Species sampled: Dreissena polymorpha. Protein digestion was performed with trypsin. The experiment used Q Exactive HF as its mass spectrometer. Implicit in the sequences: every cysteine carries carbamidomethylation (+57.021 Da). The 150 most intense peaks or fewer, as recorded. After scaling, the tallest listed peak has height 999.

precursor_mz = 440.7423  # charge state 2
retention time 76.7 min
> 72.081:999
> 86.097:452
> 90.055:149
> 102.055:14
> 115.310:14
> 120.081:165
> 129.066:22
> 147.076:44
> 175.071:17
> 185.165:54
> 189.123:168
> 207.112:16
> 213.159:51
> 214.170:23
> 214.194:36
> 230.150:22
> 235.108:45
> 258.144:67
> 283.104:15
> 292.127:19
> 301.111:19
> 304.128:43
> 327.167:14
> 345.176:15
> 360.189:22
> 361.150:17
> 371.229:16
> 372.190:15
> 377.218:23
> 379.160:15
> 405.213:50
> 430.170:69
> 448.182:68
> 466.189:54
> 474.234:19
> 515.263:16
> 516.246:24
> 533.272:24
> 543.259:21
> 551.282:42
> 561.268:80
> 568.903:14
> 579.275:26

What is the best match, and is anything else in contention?
SSFSGILVA [95%]

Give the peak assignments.
72.08 imm(V), 86.10 imm(L/I), 90.06 y1, 120.08 imm(F), 147.08 a2, 175.07 b2, 185.17 internal LV-CO, 189.12 y2, 207.11 internal SF-CO, 213.16 internal LV, 235.11 internal SF, 258.14 internal SGI, 292.13 internal FSG, 304.13 b3-H2O, 371.23 internal SGIL, 379.16 internal SFSG, 405.21 internal FSGI, 448.18 b5-H2O, 466.19 b5, 551.28 a6, 561.27 b6-H2O, 579.28 b6

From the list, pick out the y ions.
y1 and y2.

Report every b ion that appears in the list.
b2, b5 and b6.

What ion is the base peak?
The peak at m/z 72.081 comes from imm(V), that is, the immonium ion of valine.